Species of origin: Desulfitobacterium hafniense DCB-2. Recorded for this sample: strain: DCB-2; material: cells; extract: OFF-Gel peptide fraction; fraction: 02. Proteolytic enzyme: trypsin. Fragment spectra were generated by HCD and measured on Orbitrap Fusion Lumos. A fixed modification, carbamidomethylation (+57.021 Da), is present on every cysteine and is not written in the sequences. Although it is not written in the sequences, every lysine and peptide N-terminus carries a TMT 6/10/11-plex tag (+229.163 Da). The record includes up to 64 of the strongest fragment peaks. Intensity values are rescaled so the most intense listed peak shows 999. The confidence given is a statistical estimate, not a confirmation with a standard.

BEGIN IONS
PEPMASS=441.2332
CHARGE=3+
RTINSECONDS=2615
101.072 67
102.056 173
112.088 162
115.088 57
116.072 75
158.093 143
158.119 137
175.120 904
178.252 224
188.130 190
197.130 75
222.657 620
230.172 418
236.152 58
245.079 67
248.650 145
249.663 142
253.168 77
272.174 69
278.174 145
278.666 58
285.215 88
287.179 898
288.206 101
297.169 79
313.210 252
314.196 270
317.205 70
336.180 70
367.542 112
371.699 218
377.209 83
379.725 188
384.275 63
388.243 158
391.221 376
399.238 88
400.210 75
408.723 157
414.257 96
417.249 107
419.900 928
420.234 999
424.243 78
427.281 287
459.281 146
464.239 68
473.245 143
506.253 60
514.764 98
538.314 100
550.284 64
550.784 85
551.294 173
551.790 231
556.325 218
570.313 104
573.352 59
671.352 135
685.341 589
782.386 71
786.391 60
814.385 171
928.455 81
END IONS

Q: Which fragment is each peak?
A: Imm-Q at 101.072; Imm-E at 102.056; Imm-R-NH3 at 112.088; y1-NH3 at 158.093; y1 at 175.120; y3^2 at 222.657; tag ion at 230.172; y4-H2O^2 at 278.174; y4-NH3^2 at 278.666; y4^2 at 287.179; y2-H2O at 313.210; y2-NH3 at 314.196; y5-NH3^2 at 336.180; b1 at 377.209; int. ELR at 399.238; y6-NH3^2 at 400.210; y6^2 at 408.723; precursor-CH4SO^3 at 419.900; precursor-CH4SO^3 M+1 at 420.234; y3-NH3 at 427.281; y7-H2O^2 at 464.239; y7^2 at 473.245; b2 at 506.253; y4-NH3 at 556.325; b3-CH4SO at 570.313; y4 at 573.352; y5-NH3 at 671.352; b4-CH4SO at 685.341; b5-CH4SO at 814.385; y7-NH3 at 928.455

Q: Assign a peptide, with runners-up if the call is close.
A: {"M(ox)EQDELRR": "99%"}

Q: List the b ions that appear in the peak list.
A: b1 and b2.

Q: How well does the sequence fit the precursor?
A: Calculated m/z 441.2292 implies an error of +9.0 ppm.

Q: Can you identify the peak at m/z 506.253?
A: m/z 506.253 is identified as b2, representing the first 2 residues (ME), charge 1+.

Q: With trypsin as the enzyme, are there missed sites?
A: 1 missed, following R7.